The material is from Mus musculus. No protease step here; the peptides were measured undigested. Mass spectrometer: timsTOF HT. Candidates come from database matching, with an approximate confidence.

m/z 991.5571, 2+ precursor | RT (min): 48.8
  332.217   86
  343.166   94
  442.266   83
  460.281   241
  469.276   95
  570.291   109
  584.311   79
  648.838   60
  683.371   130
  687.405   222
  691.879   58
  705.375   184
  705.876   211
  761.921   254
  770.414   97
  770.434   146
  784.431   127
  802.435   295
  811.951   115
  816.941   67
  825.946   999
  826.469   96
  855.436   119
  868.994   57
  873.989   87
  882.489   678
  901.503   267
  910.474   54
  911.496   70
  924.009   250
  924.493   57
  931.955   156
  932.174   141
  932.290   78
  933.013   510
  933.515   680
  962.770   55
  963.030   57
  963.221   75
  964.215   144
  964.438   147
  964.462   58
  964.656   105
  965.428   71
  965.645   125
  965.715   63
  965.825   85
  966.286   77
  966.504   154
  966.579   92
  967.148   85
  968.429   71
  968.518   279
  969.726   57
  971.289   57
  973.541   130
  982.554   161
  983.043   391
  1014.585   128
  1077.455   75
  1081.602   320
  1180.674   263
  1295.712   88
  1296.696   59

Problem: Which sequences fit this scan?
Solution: SPYITGHVLIVDGGLQLTV (near certain)

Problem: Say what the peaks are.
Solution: y3 (332.22), y4-H2O (442.27), y4 (460.28), y7 (687.41), b14++ (705.38), b14++ isotope (705.88), b15++ (761.92), y8-H2O (784.43), y8 (802.44), b16-H2O++ (816.94), b16++ (825.95), b8 (855.44), b17++ (882.49), y9 (901.50), b18-H2O++ (924.01), b18-NH3++ (924.49), b18++ (933.01), b18++ isotope (933.52), b9 (968.52), precursor-H2O++ (982.55), precursor-NH3++ (983.04), y10 (1014.59), b10 (1081.60), b11 (1180.67), b12 (1295.71)

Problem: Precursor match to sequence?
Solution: The calculated m/z comes out at 991.5515, for an error of +5.7 ppm.

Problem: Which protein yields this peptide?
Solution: 3-oxoacyl-[acyl-carrier-protein] reductase (Cbr4, Q91VT4), residues 218 to 236.

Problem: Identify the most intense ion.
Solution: Ion b16++ is the peak at m/z 825.946: the first 16 residues (SPYITGHVLIVDGGLQ), charge 2+.